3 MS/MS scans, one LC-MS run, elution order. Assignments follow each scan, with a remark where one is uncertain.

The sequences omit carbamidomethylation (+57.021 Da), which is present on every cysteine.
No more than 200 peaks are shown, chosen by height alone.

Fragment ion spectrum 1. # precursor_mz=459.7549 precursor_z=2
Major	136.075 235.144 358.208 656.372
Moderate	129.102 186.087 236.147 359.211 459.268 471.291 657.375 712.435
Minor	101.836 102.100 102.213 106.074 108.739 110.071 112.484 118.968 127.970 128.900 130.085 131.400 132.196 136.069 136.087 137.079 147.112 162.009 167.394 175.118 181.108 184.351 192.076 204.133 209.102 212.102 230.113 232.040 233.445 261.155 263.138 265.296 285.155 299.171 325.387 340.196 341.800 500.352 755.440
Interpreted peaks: no assignments
Leading candidate: unassigned

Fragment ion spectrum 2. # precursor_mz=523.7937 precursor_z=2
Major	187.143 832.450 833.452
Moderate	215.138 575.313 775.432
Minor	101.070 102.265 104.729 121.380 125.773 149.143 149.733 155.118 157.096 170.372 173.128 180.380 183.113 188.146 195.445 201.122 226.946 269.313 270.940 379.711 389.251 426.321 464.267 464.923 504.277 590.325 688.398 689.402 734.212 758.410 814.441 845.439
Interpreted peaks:
- 173.128: a2
- 183.113: b2-H2O
- 201.122: b2
- 379.711: y7-NH3 2+
- 389.251: y3
- 575.313: y5
- 758.410: y7-NH3
- 775.432: y7
Leading candidate: LSALSEGKNK (0.55) or anything else (0.45)

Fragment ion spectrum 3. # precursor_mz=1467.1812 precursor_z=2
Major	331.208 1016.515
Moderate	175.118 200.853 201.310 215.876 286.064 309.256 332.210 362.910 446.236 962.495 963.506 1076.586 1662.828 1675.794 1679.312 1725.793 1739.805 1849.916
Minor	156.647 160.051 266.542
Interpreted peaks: no assignments
Leading candidate: unknown

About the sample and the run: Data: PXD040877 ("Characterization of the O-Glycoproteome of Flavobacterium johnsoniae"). The sample comes from Flavobacterium johnsoniae UW101. Cells fractionated into membrane, soluble and culture fluid; SDS-PAGE, 12 gel bands excised, in-gel trypsin digestion; label-free LC-MS/MS on Orbitrap Fusion Lumos. Sample details: strain: UW101; extract: SDS-PAGE gel bands, trypsin digest. The digesting enzyme was trypsin. MS/MS acquired on Orbitrap Fusion Lumos.